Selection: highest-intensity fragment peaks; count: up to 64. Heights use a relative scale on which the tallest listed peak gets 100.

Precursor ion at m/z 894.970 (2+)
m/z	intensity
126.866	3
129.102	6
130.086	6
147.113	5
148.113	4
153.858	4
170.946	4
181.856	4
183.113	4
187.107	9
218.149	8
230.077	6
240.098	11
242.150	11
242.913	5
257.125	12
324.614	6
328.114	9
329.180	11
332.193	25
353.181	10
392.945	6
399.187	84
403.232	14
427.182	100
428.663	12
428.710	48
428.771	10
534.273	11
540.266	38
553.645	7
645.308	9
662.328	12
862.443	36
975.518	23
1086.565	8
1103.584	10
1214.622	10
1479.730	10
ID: QTDVLQQLSIQMANAK at M+1
Estimated confidence: very likely, 85%
Modifications: none
Formula: C75H130N22O26S
Calculated mass: 1786.9247 Da
Intensity explained: 60%
Cleavages seen: 9 of 15
Protein: Cytoplasmic dynein 1 heavy chain 1 (DYNC1H1, Q14204)
Taxon: Homo sapiens
Observed mass: 1787.925 Da (M+1 peak)
Order not fixed by the main ion series: Q1-Q6, S9-I10
Matched peaks:
ion	m/z
y1-H2O	129.102
y1-NH3	130.086
y1	147.113
y2	218.149
int(LQ)	242.150
int(QQ)	257.125
b3-NH3	328.114
int(QLS)	329.180
y3	332.193
y4	403.232
b4-NH3	427.182
y5	534.273
b5-NH3	540.266
y6-NH3	645.308
y6	662.328
y8	862.443
y9	975.518
y10-NH3	1086.565
y10	1103.584
y11-NH3	1214.622

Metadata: The sample originates from Homo sapiens. Conditions of this sample: material: eutopic endometrial stromal cells; method: SILAC spike-in standard, Q Exactive LC-MS/MS. Proteolysis: trypsin. Fragmentation type: HCD.